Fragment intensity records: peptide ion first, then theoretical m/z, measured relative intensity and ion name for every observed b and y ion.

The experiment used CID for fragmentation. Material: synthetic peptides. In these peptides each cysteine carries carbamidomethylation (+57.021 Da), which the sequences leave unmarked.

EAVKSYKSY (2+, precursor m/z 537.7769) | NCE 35
806.441; 100 [b7]
269.113; 76 [y2]
437.737; 75 [y7 2+]
447.240; 75 [b8 2+]
647.304; 54 [y5]
473.256; 52 [y8 2+]
775.398; 40 [y6]
515.282; 30 [b5]
182.081; 28 [y1]
874.467; 21 [y7]
397.208; 19 [y3]
678.346; 19 [b6]
201.087; 18 [b2]
388.203; 17 [y6 2+]
300.155; 12 [b3]
560.271; 12 [y4]
403.724; 9 [b7 2+]
428.250; 8 [b4]
893.473; 8 [b8]
339.676; 4 [b6 2+]

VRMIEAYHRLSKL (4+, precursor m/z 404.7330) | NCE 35
494.290; 100 [y8 2+]
558.812; 53 [y9 2+]
387.217; 38 [b3]
500.301; 32 [b4]
377.240; 26 [y6 2+]
458.772; 26 [y7 2+]
329.863; 25 [y8 3+]
495.610; 22 [b12 3+]
506.285; 16 [y12 3+]
386.206; 12 [b9 3+]
629.344; 11 [b5]
372.877; 9 [y9 3+]
256.177; 8 [b2]
315.176; 8 [b5 2+]
350.694; 8 [b6 2+]
306.184; 5 [y7 3+]
615.354; 5 [y10 2+]
308.711; 4 [y5 2+]
700.381; 4 [b6]
194.112; 3 [b3 2+]
347.229; 3 [y3]
132.102; 2 [y1]
334.173; 2 [b8 3+]
454.252; 2 [y11 3+]
616.414; 2 [y5]
250.654; 1 [b4 2+]
251.829; 1 [y6 3+]
260.197; 1 [y2]
423.901; 1 [b10 3+]

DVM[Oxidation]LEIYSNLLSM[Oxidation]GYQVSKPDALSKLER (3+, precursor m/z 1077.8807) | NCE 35
1258.147; 100 [y22 2+]
1314.689; 73 [y23 2+]
1176.615; 64 [y21 2+]
1379.210; 51 [y24 2+]
962.993; 43 [y17 2+]
1435.752; 33 [y25 2+]
1019.536; 32 [y18 2+]
1028.573; 29 [y9]
1133.099; 29 [y20 2+]
816.494; 16 [y7]
604.265; 13 [b5]
717.349; 13 [b6]
880.412; 11 [b7]
1194.571; 11 [b10]
1243.700; 11 [y11]
919.477; 10 [y16 2+]
817.449; 9 [y14 2+]
931.521; 9 [y8]
671.888; 8 [y12 2+]
362.138; 7 [b3]
622.354; 7 [y11 2+]
845.960; 7 [y15 2+]
735.917; 6 [y13 2+]
1307.655; 6 [b11]
514.790; 5 [y9 2+]
1244.093; 5 [b22 2+]
1509.270; 5 [y26 2+]
475.222; 4 [b4]
632.373; 4 [y5]
745.457; 4 [y6]
967.444; 4 [b8]
1156.668; 4 [y10]
1208.574; 4 [b21 2+]
1342.769; 4 [y12]
1529.262; 4 [b27 2+]
408.751; 3 [y7 2+]
545.341; 3 [y4]
1102.534; 3 [b19 2+]
1151.061; 3 [b20 2+]
1394.687; 3 [b12]
1988.934; 3 [b17]
373.232; 2 [y6 2+]
578.838; 2 [y10 2+]
1300.635; 2 [b23 2+]
1541.723; 2 [b13]
1408.198; 1 [b25 2+]
1464.740; 1 [b26 2+]
1470.828; 1 [y13]

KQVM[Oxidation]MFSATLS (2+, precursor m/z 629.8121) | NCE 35
577.291; 100 [b10 2+]
520.749; 25 [b9 2+]
1040.490; 24 [b9]
781.374; 13 [b6]
939.443; 10 [b8]
503.265; 9 [b4]
219.134; 4 [y2]
478.251; 4 [y5]
868.406; 4 [b7]
356.229; 3 [b3]
756.360; 3 [y7]
903.395; 3 [y8]
320.182; 1 [y3]
391.219; 1 [y4]
470.225; 1 [b8 2+]
1130.522; 1 [y10]